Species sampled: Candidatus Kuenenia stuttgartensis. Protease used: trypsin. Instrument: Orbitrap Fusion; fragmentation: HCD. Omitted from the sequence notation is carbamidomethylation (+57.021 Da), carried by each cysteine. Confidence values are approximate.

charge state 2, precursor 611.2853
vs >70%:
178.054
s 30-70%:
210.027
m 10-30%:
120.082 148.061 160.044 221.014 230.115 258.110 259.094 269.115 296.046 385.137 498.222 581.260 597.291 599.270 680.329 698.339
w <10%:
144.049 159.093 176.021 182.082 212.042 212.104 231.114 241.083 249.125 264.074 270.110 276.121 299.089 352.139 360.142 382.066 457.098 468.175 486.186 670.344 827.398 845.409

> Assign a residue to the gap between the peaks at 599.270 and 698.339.
With a residue mass of 99.068, valine (V) matches the gap of 99.069.

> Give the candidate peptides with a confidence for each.
TPGDDLVFTQE
Confidence: 99%

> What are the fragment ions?
120.08 F immonium, 148.06 y1, 258.11 y2-H2O, 259.09 y2-NH3, 270.11 int. PGD, 276.12 y2, 360.14 y3-NH3, 385.14 int. PGDD, 468.18 b5-H2O, 486.19 b5, 498.22 int. PGDDL, 581.26 b6-H2O, 597.29 int. PGDDLV, 599.27 b6, 670.34 a7, 680.33 b7-H2O, 698.34 b7, 827.40 b8-H2O, 845.41 b8

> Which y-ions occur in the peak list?
y1 and y2.